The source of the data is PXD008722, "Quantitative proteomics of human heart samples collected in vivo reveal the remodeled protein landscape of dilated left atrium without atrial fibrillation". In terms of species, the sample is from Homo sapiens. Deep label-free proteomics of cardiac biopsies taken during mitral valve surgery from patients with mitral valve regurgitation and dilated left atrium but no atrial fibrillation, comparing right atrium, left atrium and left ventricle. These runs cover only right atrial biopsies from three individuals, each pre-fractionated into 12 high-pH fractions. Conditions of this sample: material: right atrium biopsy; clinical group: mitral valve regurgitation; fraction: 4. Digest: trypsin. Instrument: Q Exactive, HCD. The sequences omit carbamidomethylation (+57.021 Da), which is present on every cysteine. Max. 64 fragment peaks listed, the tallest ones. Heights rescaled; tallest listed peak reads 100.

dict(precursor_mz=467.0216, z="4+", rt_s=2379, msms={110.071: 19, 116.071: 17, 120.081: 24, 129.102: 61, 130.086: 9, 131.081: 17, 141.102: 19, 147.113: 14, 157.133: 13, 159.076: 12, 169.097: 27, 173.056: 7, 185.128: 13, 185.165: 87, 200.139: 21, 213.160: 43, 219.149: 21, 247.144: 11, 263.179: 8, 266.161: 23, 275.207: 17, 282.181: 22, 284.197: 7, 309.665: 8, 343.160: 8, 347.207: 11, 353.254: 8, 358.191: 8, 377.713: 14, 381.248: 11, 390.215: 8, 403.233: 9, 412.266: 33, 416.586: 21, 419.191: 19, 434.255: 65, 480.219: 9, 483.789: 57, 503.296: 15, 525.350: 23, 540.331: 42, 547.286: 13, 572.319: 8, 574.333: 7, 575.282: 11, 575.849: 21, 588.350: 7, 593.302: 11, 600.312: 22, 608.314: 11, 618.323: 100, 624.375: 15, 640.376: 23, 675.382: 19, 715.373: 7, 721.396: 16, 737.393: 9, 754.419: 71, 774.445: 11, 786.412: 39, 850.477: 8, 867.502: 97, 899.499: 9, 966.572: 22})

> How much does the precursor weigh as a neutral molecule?
Result 1864.057 Da; calc: (m/z − 1.00728) × 4.

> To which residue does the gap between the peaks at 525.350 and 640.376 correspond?
The gap equals 115.026 and corresponds to aspartate (D), which has a residue mass of 115.027.

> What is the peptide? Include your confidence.
AKFVGDPALVLNDIHKK
Confidence: confident

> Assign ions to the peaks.
b6 at 618.323 | y7 at 867.502 | int LV-CO at 185.165 | y6 at 754.419 | y7 2+ at 434.255 | y1-H2O at 129.102 | y8 2+ at 483.789 | int LV at 213.160 | y9 2+ at 540.331 | b8 at 786.412 | y3 at 412.266 | int PA at 169.097 | immonium F at 120.081 | int HK at 266.161 | y4 at 525.350 | y5 at 640.376 | int PAL at 282.181 | y8 at 966.572 | b6-H2O at 600.312 | y10 2+ at 575.849 | b2 at 200.139 | y11 3+ at 416.586 | int FV-CO at 219.149 | int FVGD at 419.191 | immonium H at 110.071 | int PA-CO at 141.102 | y2 at 275.207 | y11 2+ at 624.375 | b5 at 503.296 | y6 2+ at 377.713 | y1 at 147.113 | int AL-CO at 157.133 | int AL at 185.128 | int PALV at 381.248 | int FV at 247.144 | b3 at 347.207 | y1-NH3 at 130.086 | y6-NH3 at 737.393 | b9 at 899.499 | int NDIH at 480.219 | y7-NH3 at 850.477 | b7 2+ at 358.191 | int LND at 343.160 | b6 2+ at 309.665 | y4 2+ at 263.179 | int ALV at 284.197 | b7 at 715.373 | int GD at 173.056

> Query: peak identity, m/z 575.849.
Ion y10 2+ is the peak at m/z 575.849: the last 10 residues (ALVLNDIHKK), charge 2+.

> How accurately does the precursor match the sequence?
The expected m/z is 467.0215, making the error +0.1 ppm.